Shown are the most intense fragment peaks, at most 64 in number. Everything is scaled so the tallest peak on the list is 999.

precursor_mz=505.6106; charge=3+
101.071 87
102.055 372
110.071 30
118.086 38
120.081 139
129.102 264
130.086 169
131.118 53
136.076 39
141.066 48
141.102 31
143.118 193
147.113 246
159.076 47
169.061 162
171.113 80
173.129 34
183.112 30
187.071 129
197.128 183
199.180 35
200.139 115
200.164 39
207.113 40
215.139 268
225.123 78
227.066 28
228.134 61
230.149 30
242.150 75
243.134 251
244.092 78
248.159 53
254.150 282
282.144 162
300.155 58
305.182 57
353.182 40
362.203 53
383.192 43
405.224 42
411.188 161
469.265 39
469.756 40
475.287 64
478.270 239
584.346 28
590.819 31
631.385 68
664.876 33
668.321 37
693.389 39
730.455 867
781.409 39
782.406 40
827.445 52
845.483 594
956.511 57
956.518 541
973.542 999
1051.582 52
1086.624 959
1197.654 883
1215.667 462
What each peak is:
| m/z | ion |
|---|---|
| 147.113 | y1 |
| 248.159 | y2 |
| 305.182 | y3 |
| 362.203 | y4 |
| 475.287 | y5 |
| 631.385 | y6 |
| 730.455 | y7 |
| 845.483 | y8 |
| 973.542 | y9 |
| 1086.624 | y10 |
| 1215.667 | y11 |
| 664.876 | y12^2 |
| 693.389 | y13^2 |
| 187.071 | b2 |
| 300.155 | b3 |
| 129.102 | y1-H2O |
| 130.086 | y1-NH3 |
| 230.149 | y2-H2O |
| 956.518 | y9-NH3 |
| 478.270 | y9-H2O^2 |
| 1197.654 | y11-H2O |
| 169.061 | b2-H2O |
| 282.144 | b3-H2O |
| 411.188 | b4-H2O |
| 102.055 | a1 |
| 159.076 | a2 |
| 143.118 | int GL-CO |
| 171.113 | int GL |
| 215.139 | int LE-CO |
| 225.123 | int LE-H2O |
| 228.134 | int LGG |
| 242.150 | int IQ |
| 243.134 | int LE |
| 244.092 | int QD |
| 101.071 | imm. Q |
Ranked matches:
#1 EGLEIQDVRLGGTK (confident)
PTMs: none; Molecular formula: C64H111N19O23; Theoretical neutral mass: 1513.8100 Da; Intensity explained: 84%; Backbone bonds with an ion: 13 of 13; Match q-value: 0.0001; Protein match: Nucleolin (ncl, F1R6L6); Measured neutral mass: 1513.810 Da

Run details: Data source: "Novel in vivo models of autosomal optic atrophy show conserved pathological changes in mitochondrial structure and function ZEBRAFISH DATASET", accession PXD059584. Material from Danio rerio was analysed. Experimental condition: material: larval heads. Digestion enzyme: trypsin. Data acquired on Q Exactive. Peaks come from MaxQuant's processed lists, in which most multiply charged fragments are given as 1+.